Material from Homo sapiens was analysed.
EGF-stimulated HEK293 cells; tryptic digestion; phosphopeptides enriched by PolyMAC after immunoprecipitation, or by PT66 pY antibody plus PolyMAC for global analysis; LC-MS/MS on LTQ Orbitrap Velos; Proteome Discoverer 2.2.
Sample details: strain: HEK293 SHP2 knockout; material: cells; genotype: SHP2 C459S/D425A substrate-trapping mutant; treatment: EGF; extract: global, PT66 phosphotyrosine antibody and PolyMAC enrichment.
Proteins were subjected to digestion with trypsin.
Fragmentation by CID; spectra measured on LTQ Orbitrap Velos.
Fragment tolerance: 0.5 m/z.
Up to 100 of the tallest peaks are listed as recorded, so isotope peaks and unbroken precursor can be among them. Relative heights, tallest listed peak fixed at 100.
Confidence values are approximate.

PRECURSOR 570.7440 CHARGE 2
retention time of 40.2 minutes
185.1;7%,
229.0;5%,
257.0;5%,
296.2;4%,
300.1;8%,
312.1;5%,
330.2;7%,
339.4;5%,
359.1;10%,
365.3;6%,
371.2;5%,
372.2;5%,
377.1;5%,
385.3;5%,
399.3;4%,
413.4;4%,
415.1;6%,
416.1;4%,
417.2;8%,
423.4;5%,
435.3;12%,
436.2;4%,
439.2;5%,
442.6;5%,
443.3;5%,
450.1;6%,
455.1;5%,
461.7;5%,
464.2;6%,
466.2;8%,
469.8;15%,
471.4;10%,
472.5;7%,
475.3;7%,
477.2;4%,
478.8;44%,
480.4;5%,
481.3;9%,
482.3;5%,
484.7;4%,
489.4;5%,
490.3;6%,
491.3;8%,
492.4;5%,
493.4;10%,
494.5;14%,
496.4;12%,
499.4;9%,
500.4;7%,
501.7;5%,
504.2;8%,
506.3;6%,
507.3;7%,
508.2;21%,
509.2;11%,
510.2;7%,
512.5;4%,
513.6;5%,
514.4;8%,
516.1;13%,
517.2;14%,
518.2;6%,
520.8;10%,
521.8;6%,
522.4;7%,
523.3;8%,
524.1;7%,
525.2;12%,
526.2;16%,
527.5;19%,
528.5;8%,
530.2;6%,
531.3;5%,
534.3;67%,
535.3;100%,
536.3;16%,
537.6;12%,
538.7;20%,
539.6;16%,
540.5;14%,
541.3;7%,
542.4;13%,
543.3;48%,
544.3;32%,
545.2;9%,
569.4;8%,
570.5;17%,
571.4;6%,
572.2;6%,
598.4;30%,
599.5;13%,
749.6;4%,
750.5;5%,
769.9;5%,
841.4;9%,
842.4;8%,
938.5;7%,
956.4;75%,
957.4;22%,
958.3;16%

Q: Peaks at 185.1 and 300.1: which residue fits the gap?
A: The observed gap, 115.0, agrees with the residue mass of aspartate (D), 115.0.

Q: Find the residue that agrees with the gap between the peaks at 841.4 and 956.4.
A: The match is aspartate (D): gap 115.0, residue mass 115.0.

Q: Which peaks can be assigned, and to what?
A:
- 435.3: y3
- 598.4: y4
- 841.4: y5
- 956.4: y6
- 478.8: y6(2+)
- 535.3: y7(2+)
- 185.1: b2
- 300.1: b3
- 543.3: b4
- 525.2: b4-18
- 436.2: y3+i
- 599.5: y4+i
- 957.4: y6+i

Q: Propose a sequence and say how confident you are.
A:
* ALDY[Phospho]YM[Oxidation]LR (prob. 98%)

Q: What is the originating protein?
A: Talin-1 (TLN1, Q9Y490), residues 67 to 74.